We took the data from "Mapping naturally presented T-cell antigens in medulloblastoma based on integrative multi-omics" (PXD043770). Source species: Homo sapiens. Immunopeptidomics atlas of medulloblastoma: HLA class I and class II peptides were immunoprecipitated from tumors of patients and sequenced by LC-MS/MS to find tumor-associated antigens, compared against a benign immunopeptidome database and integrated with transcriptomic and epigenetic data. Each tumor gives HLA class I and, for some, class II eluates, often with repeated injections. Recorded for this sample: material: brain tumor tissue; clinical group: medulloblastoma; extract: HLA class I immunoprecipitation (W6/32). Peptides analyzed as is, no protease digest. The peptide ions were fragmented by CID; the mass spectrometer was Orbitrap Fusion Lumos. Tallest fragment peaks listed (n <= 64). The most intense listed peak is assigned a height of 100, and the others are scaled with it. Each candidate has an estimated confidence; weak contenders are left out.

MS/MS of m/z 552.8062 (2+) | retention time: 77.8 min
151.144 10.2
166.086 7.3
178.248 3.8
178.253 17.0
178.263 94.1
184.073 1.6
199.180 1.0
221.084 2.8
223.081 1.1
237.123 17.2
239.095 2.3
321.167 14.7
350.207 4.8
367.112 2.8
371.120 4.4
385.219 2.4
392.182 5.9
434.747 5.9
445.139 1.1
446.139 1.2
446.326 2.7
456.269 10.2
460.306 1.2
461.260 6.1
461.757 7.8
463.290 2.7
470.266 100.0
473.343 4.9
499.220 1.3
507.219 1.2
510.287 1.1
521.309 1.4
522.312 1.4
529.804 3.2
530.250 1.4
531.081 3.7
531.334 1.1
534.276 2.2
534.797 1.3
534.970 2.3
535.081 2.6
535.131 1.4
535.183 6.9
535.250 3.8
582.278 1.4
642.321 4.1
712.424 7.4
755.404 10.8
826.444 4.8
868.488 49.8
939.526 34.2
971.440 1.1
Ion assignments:
y1 166.086
y2 237.123
y3 350.207
b3 385.219
b7(2+) 434.747
b8-H2O(2+) 461.260
b8-NH3(2+) 461.757
y4 463.290
b8(2+) 470.266
b5 642.321
b6 755.404
b7 868.488
b8 939.526
Leading candidate: DLRQELLAF
Confidence: very high
Molecular formula: C50H81N13O15; Bonds covered: 5 of 8; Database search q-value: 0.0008; Protein: Phosphatidylinositol 4-kinase beta (PI4KB, Q9UBF8); Protein positions: 568-576; Measured neutral mass: 1103.598 Da